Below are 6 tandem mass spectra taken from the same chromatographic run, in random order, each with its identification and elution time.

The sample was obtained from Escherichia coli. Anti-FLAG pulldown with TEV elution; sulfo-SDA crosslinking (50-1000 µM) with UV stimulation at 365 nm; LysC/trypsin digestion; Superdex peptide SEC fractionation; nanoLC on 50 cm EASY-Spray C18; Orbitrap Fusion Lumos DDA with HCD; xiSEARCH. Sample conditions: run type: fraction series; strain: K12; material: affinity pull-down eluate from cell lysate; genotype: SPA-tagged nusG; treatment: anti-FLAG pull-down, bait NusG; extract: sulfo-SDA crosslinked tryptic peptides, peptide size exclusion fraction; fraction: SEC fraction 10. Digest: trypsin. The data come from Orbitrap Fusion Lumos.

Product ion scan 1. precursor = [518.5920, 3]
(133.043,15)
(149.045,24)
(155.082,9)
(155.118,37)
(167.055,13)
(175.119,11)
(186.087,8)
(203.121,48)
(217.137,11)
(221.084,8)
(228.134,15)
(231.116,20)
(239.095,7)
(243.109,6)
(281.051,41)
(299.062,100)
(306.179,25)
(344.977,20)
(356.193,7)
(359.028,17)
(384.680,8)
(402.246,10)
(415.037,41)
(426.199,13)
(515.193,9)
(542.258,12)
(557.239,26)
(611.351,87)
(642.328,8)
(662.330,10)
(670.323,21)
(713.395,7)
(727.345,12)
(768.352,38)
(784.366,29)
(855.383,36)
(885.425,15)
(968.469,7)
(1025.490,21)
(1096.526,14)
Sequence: VMLNAGLSPEHEEK
Conf.: 0.99
Could also be: none found
Peak labels:
m/z 203.12: a2
m/z 768.35: y6
m/z 855.38: y7
m/z 1025.49: y9
m/z 231.12: b2
m/z 1096.53: y10
m/z 542.26: y4
m/z 662.33: y12++
m/z 384.68: y6++
m/z 356.19: int LNAG
m/z 968.47: y8
m/z 243.11: int NAG
RT (min): 33.6

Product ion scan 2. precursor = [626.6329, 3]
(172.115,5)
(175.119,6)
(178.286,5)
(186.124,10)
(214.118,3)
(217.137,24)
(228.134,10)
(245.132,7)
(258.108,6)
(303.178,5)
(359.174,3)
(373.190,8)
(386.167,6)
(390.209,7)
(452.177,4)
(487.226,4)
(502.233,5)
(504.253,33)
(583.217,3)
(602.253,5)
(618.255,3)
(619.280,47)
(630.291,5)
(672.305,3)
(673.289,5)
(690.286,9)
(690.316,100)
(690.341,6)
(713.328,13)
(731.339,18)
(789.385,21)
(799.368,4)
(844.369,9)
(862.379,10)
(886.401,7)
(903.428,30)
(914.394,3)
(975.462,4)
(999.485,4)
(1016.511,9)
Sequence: MIQEQTMLNVADNSGAR
Conf.: 0.99
Could also be: none found
Peak labels:
m/z 690.32: y7
m/z 619.28: y6
m/z 504.25: y5
m/z 903.43: y9
m/z 217.14: a2
m/z 789.39: y8
m/z 731.34: b6
m/z 713.33: b6-H2O
m/z 862.38: b7
m/z 228.13: int LN
m/z 186.12: int NV-CO
m/z 1016.51: y10
m/z 844.37: b7-H2O
m/z 373.19: b3
m/z 886.40: y9-NH3
m/z 390.21: y4
m/z 245.13: b2
m/z 175.12: y1
m/z 386.17: int QEQ
m/z 258.11: int QE
m/z 630.29: b5
m/z 303.18: y3
m/z 673.29: y7-NH3
m/z 602.25: y6-NH3
m/z 502.23: b4
m/z 975.46: b8
m/z 999.49: y10-NH3
m/z 487.23: y5-NH3
m/z 672.31: y7-H2O
m/z 214.12: int NV
m/z 359.17: int MLN
RT (min): 52.3

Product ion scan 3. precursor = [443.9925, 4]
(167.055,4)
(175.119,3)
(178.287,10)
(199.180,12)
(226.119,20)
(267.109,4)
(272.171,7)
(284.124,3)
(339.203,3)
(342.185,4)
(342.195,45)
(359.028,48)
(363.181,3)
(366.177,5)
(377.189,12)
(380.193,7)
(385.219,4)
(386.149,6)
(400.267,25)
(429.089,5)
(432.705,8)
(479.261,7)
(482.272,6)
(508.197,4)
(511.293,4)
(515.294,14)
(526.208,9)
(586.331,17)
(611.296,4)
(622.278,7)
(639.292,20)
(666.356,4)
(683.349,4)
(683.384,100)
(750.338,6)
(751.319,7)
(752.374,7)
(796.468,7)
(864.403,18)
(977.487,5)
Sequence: ILEHVC(+57.02)PQIPADKPR
Conf.: 0.99
Could also be: none found
Peak labels:
m/z 683.38: y6
m/z 342.20: y6++
m/z 400.27: y3
m/z 226.12: int PQ
m/z 586.33: y5
m/z 515.29: y4
m/z 199.18: a2
m/z 526.21: int EHVC(+57.02)
m/z 272.17: y2
m/z 380.19: int LEH
m/z 479.26: int LEHV
m/z 752.37: b6
m/z 796.47: y7
m/z 386.15: int C(+57.02)PQ
m/z 366.18: int EHV
m/z 977.49: b8
m/z 267.11: int EH
m/z 511.29: y9++
m/z 666.36: y6-NH3
m/z 175.12: y1
m/z 284.12: int PAD
m/z 339.20: int PQI
RT (min): 34.1

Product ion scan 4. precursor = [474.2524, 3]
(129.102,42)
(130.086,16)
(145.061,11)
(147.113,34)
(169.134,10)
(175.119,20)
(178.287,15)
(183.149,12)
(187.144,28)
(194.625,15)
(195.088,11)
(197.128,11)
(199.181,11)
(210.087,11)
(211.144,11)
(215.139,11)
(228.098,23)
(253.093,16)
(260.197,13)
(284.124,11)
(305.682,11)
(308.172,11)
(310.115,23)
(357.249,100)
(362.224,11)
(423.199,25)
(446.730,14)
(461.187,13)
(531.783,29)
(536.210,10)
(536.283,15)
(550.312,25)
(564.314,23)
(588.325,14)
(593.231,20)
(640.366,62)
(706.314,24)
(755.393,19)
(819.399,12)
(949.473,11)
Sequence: GSTLLGHDPADPLK
Conf.: 0.99
Could also be: none found
Peak labels:
m/z 357.25: y3
m/z 640.37: y6
m/z 129.10: y1-H2O
m/z 147.11: y1
m/z 531.78: y10++
m/z 187.14: int TL-CO
m/z 423.20: int LGHD
m/z 228.10: b3-H2O
m/z 310.12: int GHD
m/z 755.39: y7
m/z 130.09: y1-NH3
m/z 253.09: int HD
m/z 588.33: y11++
m/z 446.73: y8++
m/z 260.20: y2
m/z 183.15: int PL-CO
m/z 197.13: int TL-H2O
m/z 195.09: int GH
m/z 284.12: int DPA
m/z 145.06: b2
m/z 211.14: int PL
m/z 949.47: b10
m/z 215.14: int TL
m/z 308.17: int LGH
RT (min): 42.4

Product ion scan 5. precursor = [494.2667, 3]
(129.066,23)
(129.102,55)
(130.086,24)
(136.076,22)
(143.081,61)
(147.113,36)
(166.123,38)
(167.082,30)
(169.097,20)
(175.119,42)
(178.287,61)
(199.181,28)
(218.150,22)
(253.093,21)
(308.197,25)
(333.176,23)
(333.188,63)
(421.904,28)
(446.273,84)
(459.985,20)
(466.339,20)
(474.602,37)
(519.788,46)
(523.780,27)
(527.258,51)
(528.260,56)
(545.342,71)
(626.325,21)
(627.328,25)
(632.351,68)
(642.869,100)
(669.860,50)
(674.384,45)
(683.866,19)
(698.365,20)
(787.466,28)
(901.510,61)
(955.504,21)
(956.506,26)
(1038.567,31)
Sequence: AAATQHNLEVLASR
Conf.: 0.99
Could also be: none found
Peak labels:
m/z 446.27: y4
m/z 545.34: y5
m/z 333.19: y3
m/z 143.08: b2
m/z 901.51: y8
m/z 669.86: y12++
m/z 519.79: y9++
m/z 674.38: y6
m/z 175.12: y1
m/z 1038.57: y9
m/z 787.47: y7
RT (min): 31.6

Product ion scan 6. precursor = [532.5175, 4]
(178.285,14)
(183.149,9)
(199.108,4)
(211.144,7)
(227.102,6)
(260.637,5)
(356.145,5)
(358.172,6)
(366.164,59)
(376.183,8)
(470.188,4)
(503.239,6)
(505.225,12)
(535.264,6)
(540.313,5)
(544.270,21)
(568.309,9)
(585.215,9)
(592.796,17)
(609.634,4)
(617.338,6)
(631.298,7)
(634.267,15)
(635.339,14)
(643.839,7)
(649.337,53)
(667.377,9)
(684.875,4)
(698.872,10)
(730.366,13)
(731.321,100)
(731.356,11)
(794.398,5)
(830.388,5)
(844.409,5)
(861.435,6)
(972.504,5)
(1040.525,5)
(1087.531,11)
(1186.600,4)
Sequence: ARQM(+15.99)QVGGKDPLVPEENDK
Conf.: 0.99
Could also be: none found
Peak labels:
m/z 731.32: y6
m/z 366.16: y6++
m/z 649.34: b12++
m/z 544.27: b10++
m/z 592.80: b11++
m/z 634.27: y5
m/z 730.37: b6
m/z 505.23: y4
m/z 1087.53: b10
m/z 698.87: b13++
m/z 585.22: int PEEND
m/z 183.15: int PL-CO
m/z 376.18: y3
m/z 631.30: b5
m/z 211.14: int PL
m/z 535.26: b10-H2O++
m/z 503.24: b4
m/z 227.10: int PE
m/z 358.17: y3-H2O
m/z 830.39: y7
m/z 972.50: b9
m/z 1040.53: y9
m/z 844.41: b8
m/z 356.15: int PEE
m/z 470.19: int PEEN
m/z 199.11: int PE-CO
RT (min): 24.3